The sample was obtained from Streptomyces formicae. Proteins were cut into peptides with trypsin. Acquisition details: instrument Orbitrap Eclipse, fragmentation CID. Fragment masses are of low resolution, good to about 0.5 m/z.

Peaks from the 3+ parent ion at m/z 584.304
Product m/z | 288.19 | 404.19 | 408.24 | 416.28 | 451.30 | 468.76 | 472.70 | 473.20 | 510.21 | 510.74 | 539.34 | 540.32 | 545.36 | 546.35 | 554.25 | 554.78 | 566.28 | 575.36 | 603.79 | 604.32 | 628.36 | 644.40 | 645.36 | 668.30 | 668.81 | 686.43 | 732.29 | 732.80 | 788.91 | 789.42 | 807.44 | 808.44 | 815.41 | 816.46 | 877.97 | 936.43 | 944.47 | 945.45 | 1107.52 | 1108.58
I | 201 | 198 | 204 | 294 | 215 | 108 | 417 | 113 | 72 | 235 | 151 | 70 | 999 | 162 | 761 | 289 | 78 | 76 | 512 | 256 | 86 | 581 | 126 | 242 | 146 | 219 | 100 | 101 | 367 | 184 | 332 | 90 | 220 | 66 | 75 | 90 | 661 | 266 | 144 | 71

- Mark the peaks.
  288.19 (y2 +LR) | 416.28 (y3 +Q) | 545.36 (y4 +E) | 644.40 (y5 +V) | 807.44 (y6 +Y) | 404.19 (y6^2+) | 936.43 (y7 +E) | 468.76 (y7^2+) | 539.34 (b2 +(+304.21)-AY) | 686.43 (b3 +F) | 815.41 (b4 +E) | 408.24 (b4^2+) | 944.47 (b5 +E) | 472.70 (b5^2+) | 1107.52 (b6 +Y) | 554.25 (b6^2+) | 603.79 (b7^2+ +V) | 668.81 (b8^2+ +E) | 732.80 (b9^2+ +Q) | 788.91 (b10^2+ +L) | 540.32 (b2 isotope) | 546.35 (y4 isotope) | 645.36 (y5 isotope) | 808.44 (y6 isotope) | 816.46 (b4 isotope) | 945.45 (b5 isotope) | 1108.58 (b6 isotope)

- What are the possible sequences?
  (+304.21)-AYFEEYVEQLR
ID confidence: firm